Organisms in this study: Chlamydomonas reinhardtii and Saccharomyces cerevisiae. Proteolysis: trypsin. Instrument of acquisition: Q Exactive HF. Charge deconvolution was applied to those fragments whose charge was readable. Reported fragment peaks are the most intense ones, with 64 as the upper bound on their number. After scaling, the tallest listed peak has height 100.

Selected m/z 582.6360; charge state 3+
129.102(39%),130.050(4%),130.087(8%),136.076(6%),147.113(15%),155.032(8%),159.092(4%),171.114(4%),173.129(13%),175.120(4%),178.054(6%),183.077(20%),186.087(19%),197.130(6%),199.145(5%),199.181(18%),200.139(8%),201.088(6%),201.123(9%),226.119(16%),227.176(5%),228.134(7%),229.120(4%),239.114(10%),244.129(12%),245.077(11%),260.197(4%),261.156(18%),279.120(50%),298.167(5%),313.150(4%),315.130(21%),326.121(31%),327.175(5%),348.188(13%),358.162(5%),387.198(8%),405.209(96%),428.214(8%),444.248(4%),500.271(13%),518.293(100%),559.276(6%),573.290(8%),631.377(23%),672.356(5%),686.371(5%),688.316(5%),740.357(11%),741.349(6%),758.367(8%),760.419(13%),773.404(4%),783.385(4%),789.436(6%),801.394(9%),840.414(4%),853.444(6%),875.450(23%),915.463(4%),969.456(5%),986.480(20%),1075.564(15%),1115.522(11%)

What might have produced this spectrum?
1) (ac)-SANLDKSLDEIIGSNK - 99%

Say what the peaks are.
147.113 y1 +K, 261.156 y2 +N, 348.188 y3 +S, 405.209 y4 +G, 518.293 y5 +I, 631.377 y6 +I, 760.419 y7 +E, 875.450 y8 +D, 1075.564 y10 +SL, 773.404 y14++, 130.050 b1 +(ac)-S, 201.088 b2 +A, 315.130 b3 +N, 428.214 b4 +L, 758.367 b7 +DKS, 986.480 b9 +LD, 1115.522 b10 +E, 129.102 y1-H2O, 130.087 y1-NH3, 244.129 y2-NH3, 387.198 y4-H2O, 183.077 b2-H2O, 740.357 b7-H2O, 741.349 b7-NH3, 853.444 b8-H2O, 969.456 b9-NH3, 171.114 internal IG, 173.129 internal SL-CO, 186.087 internal AN, 199.181 internal II-CO, 200.139 internal NL-CO, 201.123 internal SL, 227.176 internal II, 228.134 internal NL, 229.120 internal LD, 245.077 internal DE, 358.162 internal LDE, 444.248 internal LDKS

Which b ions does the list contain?
b1, b2, b3, b4, b7, b9 and b10.

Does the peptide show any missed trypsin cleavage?
It contains 1, located after K6.